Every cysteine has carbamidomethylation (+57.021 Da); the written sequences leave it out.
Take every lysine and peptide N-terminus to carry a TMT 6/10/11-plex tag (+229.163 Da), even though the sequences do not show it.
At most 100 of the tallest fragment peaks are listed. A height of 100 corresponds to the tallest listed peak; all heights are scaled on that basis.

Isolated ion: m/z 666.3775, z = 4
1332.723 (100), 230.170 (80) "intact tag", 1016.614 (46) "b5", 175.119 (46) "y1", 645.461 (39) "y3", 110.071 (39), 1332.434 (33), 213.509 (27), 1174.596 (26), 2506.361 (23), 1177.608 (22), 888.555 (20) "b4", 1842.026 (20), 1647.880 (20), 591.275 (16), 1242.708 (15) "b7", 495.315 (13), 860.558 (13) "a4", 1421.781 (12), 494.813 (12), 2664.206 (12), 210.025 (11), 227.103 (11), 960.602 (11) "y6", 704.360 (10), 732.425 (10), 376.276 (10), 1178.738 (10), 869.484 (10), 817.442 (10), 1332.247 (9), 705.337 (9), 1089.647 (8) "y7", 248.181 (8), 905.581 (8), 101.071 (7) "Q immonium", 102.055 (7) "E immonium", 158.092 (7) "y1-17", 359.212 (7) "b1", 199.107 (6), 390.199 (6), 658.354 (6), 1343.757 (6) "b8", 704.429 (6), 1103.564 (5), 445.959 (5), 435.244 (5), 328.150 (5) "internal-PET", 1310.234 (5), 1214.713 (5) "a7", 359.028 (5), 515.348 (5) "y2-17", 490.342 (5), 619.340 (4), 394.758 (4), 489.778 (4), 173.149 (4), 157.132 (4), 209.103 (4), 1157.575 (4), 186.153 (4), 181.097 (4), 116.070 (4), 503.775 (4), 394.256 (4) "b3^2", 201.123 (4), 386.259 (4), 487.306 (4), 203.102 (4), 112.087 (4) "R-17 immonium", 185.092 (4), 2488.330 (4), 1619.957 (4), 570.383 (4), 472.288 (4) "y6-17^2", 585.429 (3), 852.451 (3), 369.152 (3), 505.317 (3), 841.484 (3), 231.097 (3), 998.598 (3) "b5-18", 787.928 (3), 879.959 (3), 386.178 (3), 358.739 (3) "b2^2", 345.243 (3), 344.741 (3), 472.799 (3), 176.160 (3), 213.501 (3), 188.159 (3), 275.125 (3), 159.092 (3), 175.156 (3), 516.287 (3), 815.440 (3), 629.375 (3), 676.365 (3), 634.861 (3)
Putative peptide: EKATQPETTEEVTDLKR (confidence 0.99)
Modified residues: only the fixed ones; Chemical formula: C106[13C]12H199N26[15N]3O39; Calculated monoisotopic mass: 2661.4794 Da; Backbone bonds with an ion: 11 of 16; Source protein: Shootin-1 (SHTN1, A0MZ66); Precursor neutral mass: 2661.481 Da; Order taken from the database: P6-E7, T9-E10, V12-D14, L15-K16

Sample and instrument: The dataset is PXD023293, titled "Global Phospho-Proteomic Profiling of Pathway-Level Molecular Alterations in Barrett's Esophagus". The sample was taken from Homo sapiens. Experimental condition: material: esophageal biopsy; multiplexed: Barrett's esophagus, paired adjacent normal and non-Barrett's control biopsies. The protease used was trypsin. MS used: Q Exactive HF-X. Processing: isotope clusters collapsed and converted to charge 1; other peaks left as measured.